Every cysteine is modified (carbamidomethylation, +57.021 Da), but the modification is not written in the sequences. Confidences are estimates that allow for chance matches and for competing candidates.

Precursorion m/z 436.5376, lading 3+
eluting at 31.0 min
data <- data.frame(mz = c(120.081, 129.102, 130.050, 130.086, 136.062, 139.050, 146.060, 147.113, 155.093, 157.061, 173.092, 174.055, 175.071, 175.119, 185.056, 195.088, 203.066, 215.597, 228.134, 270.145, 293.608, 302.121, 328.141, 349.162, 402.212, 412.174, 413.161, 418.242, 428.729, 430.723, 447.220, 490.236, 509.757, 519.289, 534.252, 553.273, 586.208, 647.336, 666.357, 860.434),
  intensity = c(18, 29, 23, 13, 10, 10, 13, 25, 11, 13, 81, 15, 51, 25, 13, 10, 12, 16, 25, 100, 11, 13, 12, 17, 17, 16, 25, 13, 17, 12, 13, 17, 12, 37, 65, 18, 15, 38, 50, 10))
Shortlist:
1. DSSGTGHFTSGVR (confidence 99%)
Mods: none; Elemental formula: C53H82N18O21; Monoisotopic mass: 1306.5902 Da; Error: +0.6 ppm; Share of listed intensity explained: 31%; Bonds covered: 8 of 12; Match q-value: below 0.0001; From protein: Isoform 2 of Glycogen synthase kinase-3 beta (GSK3B, P49841-2); Precursor neutral mass: 1306.591 Da
Peak identities: [(175.07, "a2"), (666.36, "y6"), (519.29, "y5"), (175.12, "y1"), (553.27, "y11²⁺"), (120.08, "Imm-F"), (402.21, "y7²⁺"), (185.06, "b2-H2O"), (418.24, "y4"), (430.72, "y8²⁺"), (203.07, "b2"), (509.76, "y10²⁺"), (860.43, "y8")]

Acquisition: The sample was taken from Homo sapiens. The sample: strain: MOLM-14; material: cells; genotype: NRAS G12C; extract: multiplexed kinase inhibitor bead enrichment. The protein sample was treated with trypsin for digestion. The spectra come from Q Exactive HF, and fragmentation was by HCD.